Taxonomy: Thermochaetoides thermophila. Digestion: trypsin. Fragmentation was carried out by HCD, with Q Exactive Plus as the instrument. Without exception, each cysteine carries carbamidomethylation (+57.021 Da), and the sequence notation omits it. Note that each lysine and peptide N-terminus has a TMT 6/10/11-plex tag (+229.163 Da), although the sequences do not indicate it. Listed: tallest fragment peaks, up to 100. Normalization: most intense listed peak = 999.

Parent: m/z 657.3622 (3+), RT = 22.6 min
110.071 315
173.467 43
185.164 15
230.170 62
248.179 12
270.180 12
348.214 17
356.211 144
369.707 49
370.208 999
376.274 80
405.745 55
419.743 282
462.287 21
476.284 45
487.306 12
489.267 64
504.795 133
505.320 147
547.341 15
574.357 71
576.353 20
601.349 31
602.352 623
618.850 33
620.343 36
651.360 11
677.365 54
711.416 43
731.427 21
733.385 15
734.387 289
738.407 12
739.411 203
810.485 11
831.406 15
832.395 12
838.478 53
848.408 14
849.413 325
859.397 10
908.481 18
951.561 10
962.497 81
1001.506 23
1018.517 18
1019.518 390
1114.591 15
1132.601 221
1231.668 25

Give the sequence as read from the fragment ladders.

Neutral precursor mass: 1969.065 Da, from m/z 657.3622 at charge 3+.

y series, read from the C-terminus, beginning at water plus a proton (19.018):
y1 376.274: +357.256 = K(+229.16)
y2 505.320: +129.046 = E
y3 620.343: +115.023 = D
y4 677.365: +57.022 = G
y5 734.387: +57.022 = G
y6 849.413: +115.026 = D
y7 962.497: +113.084 = L/I
y8 1019.518: +57.021 = G
y9 1132.601: +113.083 = L/I
y10 1231.668: +99.067 = V
Last y ion to MH+: 738.40 = unidentified residues

b ions read from the N-terminal end; the starting point is a proton (1.007):
b? 489.267: +488.260 = tentatively C(+57.02) + V, or M + Q, after taking off the terminal +229.16, order unknown
b? 602.352: +113.085 = L/I
b? 739.411: +137.059 = H
b? 838.478: +99.067 = V
b? 951.561: +113.083 = L/I

From these steps alone: [488.260]LHVLGLDGGDEK. Any L could be I.

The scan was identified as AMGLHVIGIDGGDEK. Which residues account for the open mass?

The gap of 488.260 is (tmt)-AMG, calculated 488.262.
Peptide mass: 1969.071 Da (calculated).

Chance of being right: 99%
Fragment annotation: [(110.071, "immonium H"), (230.170, "tag ion"), (270.180, "internal-VIG"), (370.208, "b_5 2+"), (376.274, "y_1"), (419.743, "b_6 2+"), (476.284, "b_7 2+"), (487.306, "y_2-H2O"), (489.267, "b_3"), (504.795, "b_8 2+"), (505.320, "y_2"), (574.357, "a_4"), (602.352, "b_4"), (618.850, "b_10 2+"), (620.343, "y_3"), (651.360, "precursor-H2O 3+"), (677.365, "y_4"), (711.416, "a_5"), (733.385, "b_13 2+"), (734.387, "y_5"), (739.411, "b_5"), (810.485, "a_6"), (831.406, "y_6-H2O"), (838.478, "b_6"), (849.413, "y_6"), (951.561, "b_7"), (962.497, "y_7"), (1001.506, "y_8-H2O"), (1019.518, "y_8"), (1114.591, "y_9-H2O"), (1132.601, "y_9"), (1231.668, "y_10")]